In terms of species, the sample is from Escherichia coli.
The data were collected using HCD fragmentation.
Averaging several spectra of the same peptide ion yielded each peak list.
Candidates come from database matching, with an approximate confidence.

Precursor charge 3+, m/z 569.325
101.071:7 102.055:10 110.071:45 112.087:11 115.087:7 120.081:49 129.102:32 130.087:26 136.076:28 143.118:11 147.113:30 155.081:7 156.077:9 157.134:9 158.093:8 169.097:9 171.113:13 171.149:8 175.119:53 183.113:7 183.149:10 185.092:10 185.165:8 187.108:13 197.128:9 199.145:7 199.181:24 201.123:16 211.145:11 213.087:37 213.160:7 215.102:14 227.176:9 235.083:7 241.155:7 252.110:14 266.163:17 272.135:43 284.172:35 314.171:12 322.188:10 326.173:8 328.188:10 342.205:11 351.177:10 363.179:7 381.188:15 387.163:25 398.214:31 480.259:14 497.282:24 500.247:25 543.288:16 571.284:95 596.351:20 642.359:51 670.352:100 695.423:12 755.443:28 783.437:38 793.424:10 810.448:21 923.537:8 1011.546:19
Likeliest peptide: RN(+0.98)DIAVLLDVVVNHK
Est. probability: 0.99
Other possibilities: nothing close
Modified residues: deamidation on N2
Explained intensity: 74%
Source protein: Cytoplasmic alpha-amylase (amyA, P26612)
Location: 92-106
Protein's organism: Escherichia coli
Stretches of unproven order: R1-N2
Ions assigned: [(147.11, "y1+"), (284.17, "y2+"), (398.21, "y3+"), (497.28, "y4+"), (596.35, "y5+"), (695.42, "y6+"), (810.45, "y7+"), (923.54, "y8+"), (272.14, "b2+"), (387.16, "b3+"), (500.25, "b4+"), (571.28, "b5+"), (670.35, "b6+"), (783.44, "b7+"), (1011.55, "b9+"), (129.10, "y1-H2O+"), (130.09, "y1-NH3+"), (266.16, "y2-H2O+"), (381.19, "y3-NH3+"), (480.26, "y4-NH3+"), (793.42, "y7-NH3+"), (543.29, "a5+"), (642.36, "a6+"), (755.44, "a7+"), (143.12, "internal-AV-CO"), (171.11, "internal-AV"), (171.15, "internal-VV-CO"), (185.17, "internal-VL-CO"), (187.11, "internal-DV-CO"), (199.15, "internal-VV"), (199.18, "internal-LL-CO"), (213.16, "internal-VL"), (215.10, "internal-DV"), (227.18, "internal-LL"), (252.11, "internal-NH"), (314.17, "internal-DVV"), (328.19, "internal-LDV"), (342.21, "internal-LLD"), (351.18, "internal-VNH"), (110.07, "H immonium"), (112.09, "R-NH3 immonium")]